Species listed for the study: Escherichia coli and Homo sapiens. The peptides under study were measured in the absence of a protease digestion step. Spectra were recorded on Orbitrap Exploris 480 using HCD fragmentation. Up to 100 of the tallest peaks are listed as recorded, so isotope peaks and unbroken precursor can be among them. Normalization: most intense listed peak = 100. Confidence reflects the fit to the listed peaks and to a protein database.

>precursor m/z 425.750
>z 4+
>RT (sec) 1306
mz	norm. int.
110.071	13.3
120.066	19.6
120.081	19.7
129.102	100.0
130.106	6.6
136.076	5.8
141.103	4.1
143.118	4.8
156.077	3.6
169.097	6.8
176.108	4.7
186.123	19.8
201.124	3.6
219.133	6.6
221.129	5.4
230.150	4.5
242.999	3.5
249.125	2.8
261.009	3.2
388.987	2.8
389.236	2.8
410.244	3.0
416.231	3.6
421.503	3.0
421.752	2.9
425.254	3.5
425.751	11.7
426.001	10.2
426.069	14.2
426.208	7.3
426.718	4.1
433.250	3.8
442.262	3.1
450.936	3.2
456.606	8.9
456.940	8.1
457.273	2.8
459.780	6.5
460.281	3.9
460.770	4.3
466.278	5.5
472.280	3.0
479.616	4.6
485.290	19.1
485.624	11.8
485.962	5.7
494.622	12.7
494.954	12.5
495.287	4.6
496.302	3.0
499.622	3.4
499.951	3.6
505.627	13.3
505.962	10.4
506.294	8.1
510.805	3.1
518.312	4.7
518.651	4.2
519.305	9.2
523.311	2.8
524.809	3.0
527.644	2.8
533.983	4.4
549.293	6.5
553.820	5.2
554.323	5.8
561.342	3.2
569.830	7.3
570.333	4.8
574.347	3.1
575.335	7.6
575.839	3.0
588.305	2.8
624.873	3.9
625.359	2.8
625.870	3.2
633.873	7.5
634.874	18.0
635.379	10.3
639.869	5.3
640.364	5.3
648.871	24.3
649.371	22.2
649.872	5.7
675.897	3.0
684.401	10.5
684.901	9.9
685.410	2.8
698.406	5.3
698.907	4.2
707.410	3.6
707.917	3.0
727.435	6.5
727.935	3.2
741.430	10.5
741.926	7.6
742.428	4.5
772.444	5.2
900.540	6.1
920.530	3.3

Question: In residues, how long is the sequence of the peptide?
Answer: Length: 14 residues.

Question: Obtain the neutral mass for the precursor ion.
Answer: Neutral mass = 4 × (m/z − 1.00728) = 1698.971 Da.

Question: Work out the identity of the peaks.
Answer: 120.066 = y1 +T | 219.133 = y2 +V | 772.444 = y6 | 900.540 = y7 +K | 519.305 = y8²⁺ +H | 569.830 = y9²⁺ +T | 633.873 = y10²⁺ +K | 684.401 = y11²⁺ +T | 456.606 = y11³⁺ | 505.627 = y12³⁺ +F | 186.123 = b2 +GK | 741.430 = b12²⁺ | 494.622 = b12³⁺ | 527.644 = b13³⁺ +V | 201.124 = y2-H2O | 442.262 = y7-NH3²⁺ | 624.873 = y10-H2O²⁺ | 625.359 = y10-NH3²⁺ | 675.897 = y11-NH3²⁺ | 169.097 = b2-NH3 | 416.231 = b4-H2O | 425.751 = prec⁴⁺ | 554.323 = internal-FRLH | 110.071 = H immonium | 120.081 = F immonium | 426.001 = prec⁴⁺ isotope | 456.940 = y11³⁺ isotope | 457.273 = y11³⁺ 2nd isotope | 494.954 = b12³⁺ isotope | 495.287 = b12³⁺ 2nd isotope | 505.962 = y12³⁺ isotope | 506.294 = y12³⁺ 2nd isotope | 570.333 = y9²⁺ isotope | 684.901 = y11²⁺ isotope | 741.926 = b12²⁺ isotope | 742.428 = b12²⁺ 2nd isotope

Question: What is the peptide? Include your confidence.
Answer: GKFTKTHKFRLHVT
P(correct): 0.99

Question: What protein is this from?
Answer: 60S ribosome subunit biogenesis protein NIP7 homolog (NIP7, Q9Y221, Homo sapiens), residues 71 to 84.